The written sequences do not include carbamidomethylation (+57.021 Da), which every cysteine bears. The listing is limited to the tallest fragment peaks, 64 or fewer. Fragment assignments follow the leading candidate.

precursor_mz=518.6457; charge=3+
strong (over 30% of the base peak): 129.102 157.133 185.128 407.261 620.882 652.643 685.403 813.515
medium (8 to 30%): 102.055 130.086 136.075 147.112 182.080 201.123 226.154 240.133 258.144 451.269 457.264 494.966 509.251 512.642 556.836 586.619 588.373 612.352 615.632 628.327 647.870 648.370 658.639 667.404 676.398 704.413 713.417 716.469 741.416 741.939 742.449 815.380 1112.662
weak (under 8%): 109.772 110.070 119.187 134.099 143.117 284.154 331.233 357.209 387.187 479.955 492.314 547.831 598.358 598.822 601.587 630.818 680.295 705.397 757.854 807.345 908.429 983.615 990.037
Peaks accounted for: {"imm. E": 102.055, "y1-H2O": 129.102, "y1-NH3": 130.086, "y1": 147.112, "a2": 157.133, "b2": 185.128, "internal PK": 226.154, "internal EK-H2O": 240.133, "internal EK": 258.144, "y3": 331.233, "internal EKE": 387.187, "y7²⁺": 407.261, "y9²⁺": 492.314, "y13³⁺": 494.966, "p-H2O³⁺": 512.642, "y10-H2O²⁺": 547.831, "y10²⁺": 556.836, "y5": 588.373, "b11²⁺": 612.352, "y11²⁺": 620.882, "b6": 628.327, "b12²⁺": 647.870, "b12²⁺ 13C": 648.370, "y12-H2O²⁺": 676.398, "y12²⁺": 685.403, "b13²⁺": 704.413, "a7": 713.417, "y6": 716.469, "b7": 741.416, "y13²⁺": 741.939, "y7": 813.515, "y9": 983.615, "y10": 1112.662}
Match: ALEKEGLPKEKAIK
Posterior probability: 99%
Mods: none
Formula: C70H124N18O21
Theoretical neutral mass: 1552.9188 Da
Source protein: NADP-dependent malic enzyme (ME1, P48163)
Order not fixed by the main ion series: E10-K11

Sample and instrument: The sample is from Homo sapiens. Fragmentation technique: HCD.